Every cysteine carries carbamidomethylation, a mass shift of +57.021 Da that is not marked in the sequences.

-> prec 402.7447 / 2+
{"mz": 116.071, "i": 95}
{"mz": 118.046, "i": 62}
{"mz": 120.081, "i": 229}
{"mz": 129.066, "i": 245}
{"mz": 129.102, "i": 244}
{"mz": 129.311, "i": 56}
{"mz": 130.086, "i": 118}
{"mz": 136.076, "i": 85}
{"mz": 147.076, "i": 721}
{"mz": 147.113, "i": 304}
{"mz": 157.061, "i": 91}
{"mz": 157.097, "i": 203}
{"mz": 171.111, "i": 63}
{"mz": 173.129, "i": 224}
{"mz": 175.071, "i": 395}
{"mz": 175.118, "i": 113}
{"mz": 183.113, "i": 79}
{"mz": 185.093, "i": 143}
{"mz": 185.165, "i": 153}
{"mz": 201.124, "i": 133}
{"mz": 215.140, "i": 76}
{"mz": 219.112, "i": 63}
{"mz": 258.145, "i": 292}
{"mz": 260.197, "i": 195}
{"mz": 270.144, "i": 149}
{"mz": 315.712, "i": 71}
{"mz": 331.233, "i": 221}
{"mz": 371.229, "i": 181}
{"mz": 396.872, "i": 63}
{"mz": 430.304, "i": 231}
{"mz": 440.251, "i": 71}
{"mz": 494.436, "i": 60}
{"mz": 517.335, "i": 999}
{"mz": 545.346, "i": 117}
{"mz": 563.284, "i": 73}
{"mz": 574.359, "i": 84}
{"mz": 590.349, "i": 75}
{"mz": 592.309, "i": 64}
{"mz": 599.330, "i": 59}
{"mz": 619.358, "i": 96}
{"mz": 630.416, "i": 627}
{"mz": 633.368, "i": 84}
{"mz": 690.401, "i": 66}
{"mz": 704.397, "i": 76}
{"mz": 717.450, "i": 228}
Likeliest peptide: SSLSVALK (near certain, 99%)
PTMs: none
Elemental formula: C35H65N9O12
Monoisotopic mass: 803.4753 Da
Mass error: -0.5 ppm
Explained intensity: 69%
Backbone bonds with an ion: 7 of 7
Species: Homo sapiens
Neutral mass: 803.475 Da
Residues whose order the peaks leave open: none
Peak annotations: {"y1-H2O": 129.102, "y1-NH3": 130.086, "a2": 147.076, "y1": 147.113, "b2-H2O": 157.061, "internal-VA": 171.111, "internal-SL-CO": 173.129, "b2": 175.071, "internal-SL-H2O": 183.113, "internal-SL": 201.124, "internal-SVA": 258.145, "y2": 260.197, "b3-H2O": 270.144, "y6 2+": 315.712, "y3": 331.233, "internal-LSVA": 371.229, "y4": 430.304, "y5": 517.335, "y6": 630.416, "y7": 717.450}

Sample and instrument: Origin (species): Homo sapiens. Recorded for this sample: material: cell lysate affinity pull-down. The protein sample was treated with trypsin for digestion. MS/MS on Q Exactive Plus, fragmentation by HCD.